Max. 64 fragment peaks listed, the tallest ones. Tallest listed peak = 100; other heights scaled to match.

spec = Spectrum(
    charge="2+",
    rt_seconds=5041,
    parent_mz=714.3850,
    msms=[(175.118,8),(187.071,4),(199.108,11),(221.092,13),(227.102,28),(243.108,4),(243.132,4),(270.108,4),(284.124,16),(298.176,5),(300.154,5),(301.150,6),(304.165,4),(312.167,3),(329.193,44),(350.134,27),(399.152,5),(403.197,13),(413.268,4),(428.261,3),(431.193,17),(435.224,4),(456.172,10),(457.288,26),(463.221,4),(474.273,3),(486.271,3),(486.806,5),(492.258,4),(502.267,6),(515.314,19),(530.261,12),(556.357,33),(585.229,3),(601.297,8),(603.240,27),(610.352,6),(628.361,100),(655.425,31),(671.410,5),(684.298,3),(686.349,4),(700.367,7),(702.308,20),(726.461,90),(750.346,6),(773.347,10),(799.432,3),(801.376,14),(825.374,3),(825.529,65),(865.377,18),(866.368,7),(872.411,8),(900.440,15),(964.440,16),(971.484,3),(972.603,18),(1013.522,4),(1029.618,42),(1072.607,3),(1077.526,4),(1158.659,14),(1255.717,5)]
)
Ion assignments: 175.118 = y1, 187.071 = internal EG, 199.108 = internal PE-CO, 227.102 = internal PE, 270.108 = b3, 284.124 = internal PEG, 304.165 = internal GFV, 312.167 = y3-NH3, 329.193 = y3, 399.152 = b4, 413.268 = y8^2+, 431.193 = internal PEGF, 456.172 = b5, 457.288 = y4, 486.806 = y9^2+, 515.314 = y10^2+, 530.261 = internal PEGFV, 556.357 = y5, 585.229 = b6-H2O, 601.297 = internal PEGFVA, 603.240 = b6, 628.361 = y12^2+, 655.425 = y6, 684.298 = b7-H2O, 702.308 = b7, 726.461 = y7, 773.347 = b8, 825.529 = y8, 872.411 = b9, 971.484 = b10, 972.603 = y9, 1029.618 = y10, 1158.659 = y11, 1255.717 = y12
Sequences that fit:
- GDPEGFVAVVKPGR (confidence 99%)
Chemical formula: C64H102N18O19
Monoisotopic mass: 1426.7569 Da
Error: -1.0 ppm
Matched intensity: 76%
Bond coverage: 11 of 13
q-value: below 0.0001
Source protein: Large ribosomal subunit protein uL16 (rplP, O66438)
Protein's organism: Aquifex aeolicus
Precursor neutral mass: 1426.755 Da

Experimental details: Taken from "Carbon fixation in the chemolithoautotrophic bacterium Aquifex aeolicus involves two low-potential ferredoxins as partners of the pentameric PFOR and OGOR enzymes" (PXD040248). Species sampled: Aquifex aeolicus. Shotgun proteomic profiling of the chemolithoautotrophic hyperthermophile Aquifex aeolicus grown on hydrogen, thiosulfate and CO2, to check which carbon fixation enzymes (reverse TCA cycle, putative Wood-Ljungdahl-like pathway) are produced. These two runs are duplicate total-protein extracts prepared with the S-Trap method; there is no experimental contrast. Recorded for this sample: strain: VF5; material: cells; medium: SME mineral medium with thiosulfate under H2/CO2; time: late exponential phase; extract: total protein extract (5% SDS), S-Trap digestion. Digested with trypsin. Peptides were fragmented with HCD and the spectra were recorded on Q Exactive.